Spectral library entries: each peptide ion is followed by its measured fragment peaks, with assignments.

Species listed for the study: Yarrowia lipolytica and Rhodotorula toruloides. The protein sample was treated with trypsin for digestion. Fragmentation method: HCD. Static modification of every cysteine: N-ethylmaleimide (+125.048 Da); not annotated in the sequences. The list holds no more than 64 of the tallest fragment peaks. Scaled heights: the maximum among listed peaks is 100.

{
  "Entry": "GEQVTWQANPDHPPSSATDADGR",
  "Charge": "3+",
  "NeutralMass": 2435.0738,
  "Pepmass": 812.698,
  "ions": {"110.071": [4.4, "imm. H"], "121.121": 2.1, "138.280": 2.4, "142.359": 2.3, "159.077": [6.5, "a2"], "159.091": [3.1, "imm. W"], "173.225": 2.5, "178.314": 11.7, "187.071": [10.2, "b2"], "196.982": 3.0, "200.139": [3.7, "QV-CO internal"], "214.964": 2.9, "228.135": [3.2, "QV internal"], "232.140": [19.9, "y2"], "258.109": [3.5, "EQ internal"], "266.290": 2.6, "315.131": [26.8, "b3"], "351.173": 3.0, "414.200": [9.4, "b4"], "418.204": [7.5, "y4"], "515.244": [7.6, "b5"], "537.246": [16.1, "y11²⁺"], "605.779": [11.5, "y12²⁺"], "634.291": 3.4, "646.259": 4.0, "683.310": [5.0, "b6-H2O"], "711.815": [28.4, "y14²⁺"], "712.303": 3.1, "744.670": 8.6, "768.839": [19.0, "y15²⁺"], "804.356": [37.3, "y16²⁺"], "859.376": [9.1, "y17-H2O²⁺"], "859.874": [17.0, "y17-NH3²⁺"], "868.384": [31.4, "y17²⁺"], "950.411": 7.6, "961.425": [54.4, "y18²⁺"], "976.422": 9.9, "1003.435": [4.0, "y19-NH3²⁺"], "1011.947": [100.0, "y19²⁺"], "1012.434": 6.5, "1061.483": [27.9, "y20²⁺"], "1073.484": [55.0, "y11"], "1116.979": 4.4, "1125.513": [4.1, "y21²⁺"], "1210.544": [10.5, "y12"], "1294.769": 3.4, "1422.624": [5.5, "y14"]}
}
ID confidence: firm, 99%

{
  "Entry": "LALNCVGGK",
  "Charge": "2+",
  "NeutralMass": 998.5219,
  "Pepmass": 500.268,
  "ions": {"110.070": 9.8, "111.730": 3.1, "120.080": 9.5, "120.652": 4.2, "124.450": 3.5, "126.443": 3.0, "126.490": 3.5, "129.101": [13.2, "y1-H2O"], "130.086": [6.5, "y1-NH3"], "134.538": 5.2, "136.064": 3.6, "136.075": 7.3, "147.111": [15.4, "y1"], "148.208": 3.9, "148.214": 16.8, "148.228": 14.8, "157.132": [45.2, "a2"], "171.111": 4.2, "172.114": 33.6, "173.157": 3.8, "175.118": 4.8, "178.314": 10.0, "178.330": 5.5, "184.318": 3.9, "185.127": [36.1, "b2"], "187.107": [13.8, "y2-NH3"], "187.143": 6.7, "203.120": 12.1, "221.103": 5.0, "231.114": 12.5, "242.149": 9.7, "259.091": 5.4, "261.154": [10.0, "y3"], "271.182": 51.3, "299.177": 51.1, "343.972": 35.4, "359.958": 5.8, "361.983": 12.7, "369.213": 7.3, "385.975": 26.1, "387.174": 13.9, "403.984": 65.4, "408.207": [13.5, "y7²⁺"], "414.205": 44.3, "418.924": 5.6, "421.994": 22.5, "439.835": 5.4, "443.721": [6.0, "y8²⁺"], "463.824": 9.1, "472.264": 8.2, "481.835": 40.3, "481.999": 10.3, "482.231": 4.9, "483.224": 20.3, "588.277": [17.3, "y5"], "702.321": [48.0, "y6"], "722.653": 5.2, "723.453": 6.7, "757.471": 6.0, "815.404": [100.0, "y7"], "852.500": 12.3, "886.440": [57.6, "y8"], "916.201": 5.9}
}
ID confidence: firm, 99%

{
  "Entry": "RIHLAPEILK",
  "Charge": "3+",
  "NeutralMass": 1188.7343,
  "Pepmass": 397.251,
  "ions": {"110.070": [12.6, "imm. H"], "120.080": 7.3, "129.101": [18.6, "y1-H2O"], "130.085": [14.4, "y1-NH3"], "147.112": [22.7, "y1"], "150.505": 4.0, "157.133": 4.6, "167.354": 4.8, "178.310": 8.4, "178.328": 13.2, "190.131": 10.2, "199.107": [4.2, "PE-CO internal"], "204.128": [19.1, "b3²⁺"], "227.101": [31.5, "PE internal"], "246.671": 6.8, "260.198": [7.2, "y2"], "260.671": [28.4, "b4²⁺"], "270.193": [5.7, "b2"], "296.190": [12.5, "b5²⁺"], "298.139": [5.2, "APE internal"], "300.191": [18.9, "y5²⁺"], "340.186": [24.5, "PEI internal"], "340.646": 5.5, "373.282": [7.2, "y3"], "379.202": 5.3, "395.238": 5.2, "407.250": [100.0, "b3"], "409.237": [23.9, "b7²⁺"], "453.270": [6.8, "PEIL internal"], "490.282": 7.2, "520.332": [10.8, "b4"], "563.377": [9.2, "a5"], "591.370": [25.3, "b5"], "599.376": [55.8, "y5"], "670.408": [17.9, "y6"], "817.468": [26.4, "b7"], "930.542": [6.1, "b8"]}
}
ID confidence: firm, 99%